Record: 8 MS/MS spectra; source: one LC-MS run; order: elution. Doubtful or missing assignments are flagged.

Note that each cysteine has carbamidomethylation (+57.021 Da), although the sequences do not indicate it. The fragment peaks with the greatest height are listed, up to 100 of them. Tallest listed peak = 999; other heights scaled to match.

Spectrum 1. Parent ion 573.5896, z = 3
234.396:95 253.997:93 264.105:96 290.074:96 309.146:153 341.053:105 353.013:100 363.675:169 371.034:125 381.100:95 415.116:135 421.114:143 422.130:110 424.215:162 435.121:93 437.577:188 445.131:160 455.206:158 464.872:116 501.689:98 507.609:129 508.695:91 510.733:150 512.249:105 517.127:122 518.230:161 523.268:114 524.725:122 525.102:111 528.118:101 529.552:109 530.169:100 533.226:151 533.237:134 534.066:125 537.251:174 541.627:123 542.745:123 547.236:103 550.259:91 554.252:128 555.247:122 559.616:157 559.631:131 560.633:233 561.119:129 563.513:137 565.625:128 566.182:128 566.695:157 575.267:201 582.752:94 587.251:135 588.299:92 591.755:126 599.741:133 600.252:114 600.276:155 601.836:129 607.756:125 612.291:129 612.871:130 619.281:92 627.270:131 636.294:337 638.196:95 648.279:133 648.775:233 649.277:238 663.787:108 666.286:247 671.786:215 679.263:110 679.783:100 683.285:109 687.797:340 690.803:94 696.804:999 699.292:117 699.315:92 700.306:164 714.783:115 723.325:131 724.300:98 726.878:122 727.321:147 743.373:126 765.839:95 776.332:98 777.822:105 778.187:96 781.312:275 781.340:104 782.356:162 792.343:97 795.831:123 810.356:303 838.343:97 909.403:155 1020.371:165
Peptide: [Glu->pyro-Glu]-ESKPPDSSKDECMVK - 0.70; alternatively anything else - 0.30
Ions assigned:
537.251,y4
666.286,y5
781.312,y6
909.403,y7
455.206,y7^2+
648.279,y11^2+
696.804,y12^2+
464.872,y12^3+
424.215,b4
636.294,b6
723.325,b7
810.356,b8
591.755,b11^2+
671.786,b12^2+
533.237,y9-H2O^2+
687.797,y12-H2O^2+
792.343,b8-H2O
518.230,b10-H2O^2+
582.752,b11-H2O^2+
777.822,b14-H2O^2+
782.356,a8
421.114,int(ECM)
612.291,int(PPDSSK)

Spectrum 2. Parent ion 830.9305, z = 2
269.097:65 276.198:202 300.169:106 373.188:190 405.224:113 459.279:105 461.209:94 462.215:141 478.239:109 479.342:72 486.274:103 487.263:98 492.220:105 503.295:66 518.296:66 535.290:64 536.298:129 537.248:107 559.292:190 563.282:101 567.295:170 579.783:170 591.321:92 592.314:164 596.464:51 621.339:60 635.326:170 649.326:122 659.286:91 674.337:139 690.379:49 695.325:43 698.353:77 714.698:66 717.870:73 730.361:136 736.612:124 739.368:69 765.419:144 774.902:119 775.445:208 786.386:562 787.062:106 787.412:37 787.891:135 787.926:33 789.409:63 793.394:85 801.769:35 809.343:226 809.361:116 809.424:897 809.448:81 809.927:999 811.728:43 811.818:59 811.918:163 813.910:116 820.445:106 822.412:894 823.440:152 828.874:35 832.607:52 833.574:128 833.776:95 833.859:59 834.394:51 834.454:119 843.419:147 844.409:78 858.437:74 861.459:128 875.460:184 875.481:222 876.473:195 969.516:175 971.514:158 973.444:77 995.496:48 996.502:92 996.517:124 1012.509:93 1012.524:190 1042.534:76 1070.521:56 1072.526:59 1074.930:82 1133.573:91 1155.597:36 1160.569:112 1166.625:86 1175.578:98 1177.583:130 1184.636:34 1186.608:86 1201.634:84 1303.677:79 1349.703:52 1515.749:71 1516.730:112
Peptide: ALMGLYHGQVLCK[Carbamyl]K - 0.85; alternatively anything else - 0.15
Calculated mass: 1659.8589 Da | Explained intensity: 28% | Backbone bonds with an ion: 8 of 13
Ions assigned:
478.239,y3
591.321,y4
690.379,y5
875.481,y7
1012.524,y8
1175.578,y9
373.188,b4
486.274,b5
649.326,b6
786.386,b7
843.419,b8
1070.521,b10
592.314,b11^2+
461.209,y3-NH3
858.437,y7-NH3
995.496,y8-NH3
579.783,y9-NH3^2+
730.361,y12-NH3^2+
1166.625,b11-NH3
621.339,a6
1042.534,a10
822.412,parent-NH3^2+

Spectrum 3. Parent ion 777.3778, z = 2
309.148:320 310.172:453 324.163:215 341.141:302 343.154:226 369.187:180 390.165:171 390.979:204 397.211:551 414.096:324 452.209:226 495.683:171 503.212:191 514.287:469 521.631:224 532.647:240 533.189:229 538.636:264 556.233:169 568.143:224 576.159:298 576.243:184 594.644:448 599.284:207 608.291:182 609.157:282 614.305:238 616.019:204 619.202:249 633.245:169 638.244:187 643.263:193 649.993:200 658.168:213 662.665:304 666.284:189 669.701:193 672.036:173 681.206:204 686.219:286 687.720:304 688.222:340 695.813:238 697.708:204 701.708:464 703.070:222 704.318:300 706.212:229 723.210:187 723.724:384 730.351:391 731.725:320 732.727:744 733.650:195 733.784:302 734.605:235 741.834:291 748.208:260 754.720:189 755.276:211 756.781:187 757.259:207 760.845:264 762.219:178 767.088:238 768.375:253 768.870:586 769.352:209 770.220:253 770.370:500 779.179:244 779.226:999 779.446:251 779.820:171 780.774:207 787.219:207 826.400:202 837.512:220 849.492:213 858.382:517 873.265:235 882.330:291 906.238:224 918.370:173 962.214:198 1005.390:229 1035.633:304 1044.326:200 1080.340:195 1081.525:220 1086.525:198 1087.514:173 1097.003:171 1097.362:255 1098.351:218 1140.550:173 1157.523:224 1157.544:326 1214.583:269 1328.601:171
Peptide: no reliable match

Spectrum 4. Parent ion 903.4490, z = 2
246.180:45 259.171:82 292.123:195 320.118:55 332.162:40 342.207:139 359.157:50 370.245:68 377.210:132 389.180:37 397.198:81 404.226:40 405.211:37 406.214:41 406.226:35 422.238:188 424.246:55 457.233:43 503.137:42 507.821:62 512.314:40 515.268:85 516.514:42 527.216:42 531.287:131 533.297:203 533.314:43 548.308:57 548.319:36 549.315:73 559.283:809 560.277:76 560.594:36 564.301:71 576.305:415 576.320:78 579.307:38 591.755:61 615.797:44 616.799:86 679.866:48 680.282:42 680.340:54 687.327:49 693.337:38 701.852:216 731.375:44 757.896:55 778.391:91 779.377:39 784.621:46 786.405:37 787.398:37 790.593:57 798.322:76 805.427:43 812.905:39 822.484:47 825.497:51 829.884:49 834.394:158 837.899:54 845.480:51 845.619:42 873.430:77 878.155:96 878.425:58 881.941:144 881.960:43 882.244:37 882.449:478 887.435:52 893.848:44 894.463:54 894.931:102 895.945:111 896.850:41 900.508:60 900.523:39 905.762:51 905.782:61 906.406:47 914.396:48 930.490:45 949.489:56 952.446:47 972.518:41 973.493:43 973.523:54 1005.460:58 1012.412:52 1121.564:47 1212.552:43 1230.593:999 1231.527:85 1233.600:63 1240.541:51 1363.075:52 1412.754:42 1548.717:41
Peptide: YAGLK[Carbamyl]PGELPTCESLK - 0.35; alternatively anything else - 0.65
Ions assigned:
834.394,y7
1230.593,y11
615.797,y11^2+
757.896,y13^2+
786.405,y14^2+
405.211,b4
576.320,b5
972.518,b9
559.283,b5-NH3
548.319,a5
894.463,parent-H2O^2+
894.931,parent-NH3^2+

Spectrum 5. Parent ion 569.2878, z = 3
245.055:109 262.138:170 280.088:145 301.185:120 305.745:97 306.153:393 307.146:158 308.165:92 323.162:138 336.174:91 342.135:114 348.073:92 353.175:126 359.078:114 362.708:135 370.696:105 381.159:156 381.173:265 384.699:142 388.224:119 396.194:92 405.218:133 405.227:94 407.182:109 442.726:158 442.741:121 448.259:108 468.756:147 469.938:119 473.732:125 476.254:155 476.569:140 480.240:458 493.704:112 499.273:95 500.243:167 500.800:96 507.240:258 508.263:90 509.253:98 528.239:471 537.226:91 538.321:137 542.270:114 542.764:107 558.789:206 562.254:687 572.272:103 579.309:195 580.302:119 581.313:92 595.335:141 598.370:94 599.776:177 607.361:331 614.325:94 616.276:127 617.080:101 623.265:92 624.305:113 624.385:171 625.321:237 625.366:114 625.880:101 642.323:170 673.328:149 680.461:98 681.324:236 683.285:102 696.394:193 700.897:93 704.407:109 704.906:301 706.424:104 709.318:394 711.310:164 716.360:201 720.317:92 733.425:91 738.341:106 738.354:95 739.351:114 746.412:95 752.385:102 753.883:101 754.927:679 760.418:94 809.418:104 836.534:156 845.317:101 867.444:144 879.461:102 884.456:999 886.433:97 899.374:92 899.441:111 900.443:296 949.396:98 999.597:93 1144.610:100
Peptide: QAPPAD[Dehydrated]FIPAHVAFDK - 0.85; alternatively anything else - 0.15
Calculated mass: 1704.8624 Da | Explained intensity: 25% | Backbone bonds with an ion: 8 of 15
Ions assigned:
262.138,y2
480.240,y4
579.309,y5
716.360,y6
884.456,y8
442.741,y8^2+
499.273,y9^2+
1144.610,y10
753.883,y14^2+
562.254,b6
709.318,b7
867.444,y8-NH3
306.153,int(PAH)

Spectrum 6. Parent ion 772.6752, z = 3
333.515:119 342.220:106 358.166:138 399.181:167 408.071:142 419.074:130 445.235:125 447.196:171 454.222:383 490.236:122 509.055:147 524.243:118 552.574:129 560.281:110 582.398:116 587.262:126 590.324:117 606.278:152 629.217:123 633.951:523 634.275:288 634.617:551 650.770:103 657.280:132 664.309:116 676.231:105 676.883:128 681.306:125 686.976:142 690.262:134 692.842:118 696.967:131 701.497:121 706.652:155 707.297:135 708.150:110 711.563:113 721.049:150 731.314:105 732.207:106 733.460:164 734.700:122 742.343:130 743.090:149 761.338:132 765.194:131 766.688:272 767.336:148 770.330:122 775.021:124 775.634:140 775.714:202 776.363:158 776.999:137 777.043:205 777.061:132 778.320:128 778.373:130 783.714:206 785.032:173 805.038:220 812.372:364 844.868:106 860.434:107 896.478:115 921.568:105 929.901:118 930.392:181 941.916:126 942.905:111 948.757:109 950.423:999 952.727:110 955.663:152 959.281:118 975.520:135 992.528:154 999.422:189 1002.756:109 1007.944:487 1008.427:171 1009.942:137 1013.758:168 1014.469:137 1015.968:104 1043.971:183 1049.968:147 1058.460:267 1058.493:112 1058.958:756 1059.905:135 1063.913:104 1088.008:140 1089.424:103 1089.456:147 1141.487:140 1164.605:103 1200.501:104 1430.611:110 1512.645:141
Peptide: SITDPNFINNCLDAHNEWR - 0.80; alternatively anything else - 0.20
Ions assigned:
490.236,y3
812.372,y6
1200.501,y9
844.868,y13^2+
950.423,y15^2+
1007.944,y16^2+
1058.460,y17^2+
941.916,y15-NH3^2+
999.422,y16-NH3^2+
399.181,b4-H2O

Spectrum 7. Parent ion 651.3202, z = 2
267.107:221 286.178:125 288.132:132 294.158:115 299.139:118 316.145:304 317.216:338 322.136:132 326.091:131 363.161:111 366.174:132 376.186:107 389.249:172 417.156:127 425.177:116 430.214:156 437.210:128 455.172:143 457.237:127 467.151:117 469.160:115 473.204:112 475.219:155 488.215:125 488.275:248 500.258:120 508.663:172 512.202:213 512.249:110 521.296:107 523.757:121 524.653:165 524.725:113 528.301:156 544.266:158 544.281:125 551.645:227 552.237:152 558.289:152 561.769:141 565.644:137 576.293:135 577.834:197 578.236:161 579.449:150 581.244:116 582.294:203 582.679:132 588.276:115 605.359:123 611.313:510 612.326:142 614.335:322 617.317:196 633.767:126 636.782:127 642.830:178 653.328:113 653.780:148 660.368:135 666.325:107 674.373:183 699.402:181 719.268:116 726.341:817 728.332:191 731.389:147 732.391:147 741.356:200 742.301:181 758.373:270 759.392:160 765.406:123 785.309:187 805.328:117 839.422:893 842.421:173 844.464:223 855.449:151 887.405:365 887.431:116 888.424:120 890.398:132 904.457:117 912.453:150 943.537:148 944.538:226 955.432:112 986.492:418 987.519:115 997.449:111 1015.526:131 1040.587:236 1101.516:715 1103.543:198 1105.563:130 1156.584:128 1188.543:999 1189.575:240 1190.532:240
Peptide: ISDFLDYMGIK - 0.99
Calculated mass: 1300.6373 Da | Explained intensity: 28% | Backbone bonds with an ion: 7 of 10
Ions assigned:
317.216,y3
611.313,y5
726.341,y6
839.422,y7
986.492,y8
1101.516,y9
1188.543,y10
316.145,b3
576.293,b5
558.289,b5-H2O
467.151,int(DYMG)

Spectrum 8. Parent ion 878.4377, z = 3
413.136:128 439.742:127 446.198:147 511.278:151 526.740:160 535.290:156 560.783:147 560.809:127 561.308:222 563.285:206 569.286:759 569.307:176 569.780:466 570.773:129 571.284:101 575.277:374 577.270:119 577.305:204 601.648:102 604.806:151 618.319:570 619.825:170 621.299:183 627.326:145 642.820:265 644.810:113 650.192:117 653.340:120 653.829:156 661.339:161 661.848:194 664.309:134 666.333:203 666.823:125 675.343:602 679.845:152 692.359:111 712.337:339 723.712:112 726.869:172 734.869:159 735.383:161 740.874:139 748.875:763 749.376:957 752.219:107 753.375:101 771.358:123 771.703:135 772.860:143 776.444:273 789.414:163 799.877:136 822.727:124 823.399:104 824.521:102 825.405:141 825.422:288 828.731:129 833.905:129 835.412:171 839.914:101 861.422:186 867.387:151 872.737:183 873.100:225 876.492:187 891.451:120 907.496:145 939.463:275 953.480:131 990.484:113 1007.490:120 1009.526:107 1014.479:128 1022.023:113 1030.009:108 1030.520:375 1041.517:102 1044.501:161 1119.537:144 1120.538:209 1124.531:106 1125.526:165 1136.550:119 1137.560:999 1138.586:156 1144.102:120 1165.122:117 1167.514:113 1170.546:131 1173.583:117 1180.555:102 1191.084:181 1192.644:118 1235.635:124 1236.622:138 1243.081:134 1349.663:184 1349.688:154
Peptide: AALPSHVVTMLDNFPTNLHPMSQL - 0.90
Calculated mass: 2632.3142 Da | Explained intensity: 41% | Backbone bonds with an ion: 10 of 23
Ions assigned:
575.277,y5
712.337,y6
825.422,y7
939.463,y8
1137.560,y10
569.286,y10^2+
642.820,y11^2+
577.305,b6
876.492,b9
560.809,b11^2+
1235.635,b12
618.319,b12^2+
1349.688,b13
675.343,b13^2+
748.875,b14^2+
1030.009,b19^2+
1120.538,y10-NH3
666.333,b13-H2O^2+
666.823,b13-NH3^2+
1243.081,b23-NH3^2+
563.285,int(PTNLH)
749.376,b14^2+ isotope

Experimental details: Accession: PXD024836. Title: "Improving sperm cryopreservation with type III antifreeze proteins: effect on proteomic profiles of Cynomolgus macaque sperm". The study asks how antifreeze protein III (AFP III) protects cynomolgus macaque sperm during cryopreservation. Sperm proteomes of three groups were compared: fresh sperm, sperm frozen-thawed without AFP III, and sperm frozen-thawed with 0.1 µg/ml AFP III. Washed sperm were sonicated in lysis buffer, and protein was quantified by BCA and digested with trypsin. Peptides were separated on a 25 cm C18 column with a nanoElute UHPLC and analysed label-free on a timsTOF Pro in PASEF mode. Sample conditions: organism: Macaca fascicularis; material: sperm. Proteins were cut into peptides with trypsin. Mass spectrometer used: timsTOF Pro.